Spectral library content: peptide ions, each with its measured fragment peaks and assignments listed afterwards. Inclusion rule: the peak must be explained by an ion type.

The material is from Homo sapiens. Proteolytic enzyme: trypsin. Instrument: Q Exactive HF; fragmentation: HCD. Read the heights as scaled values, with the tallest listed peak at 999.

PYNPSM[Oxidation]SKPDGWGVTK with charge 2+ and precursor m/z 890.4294
129.10 179 y1-18
147.11 126 y1
212.10 91 int(NP)
233.13 435 a2
248.16 324 y2
261.12 564 b2
375.17 999 b3
404.25 199 y4
547.26 140 int(PSM[Oxidation]SK)
612.28 109 int(PDGWGV)
647.35 440 y6
671.34 242 y13-64(2+)
703.35 429 y13(2+)
728.37 257 y14-64(2+)
760.37 385 y14(2+)
842.41 134 y8-17
858.43 665 prec-64(2+)
859.43 799 y8
881.41 238 prec-18(2+)
921.42 126 b8
1074.56 206 y10
1115.50 302 b10-18
1133.50 98 b10
1341.68 395 y13-64
1405.70 484 y13
Confidence: strong, 90%
Competing matches: PYNP[Oxidation]SMSKPDGWGVTK - very weak, 5%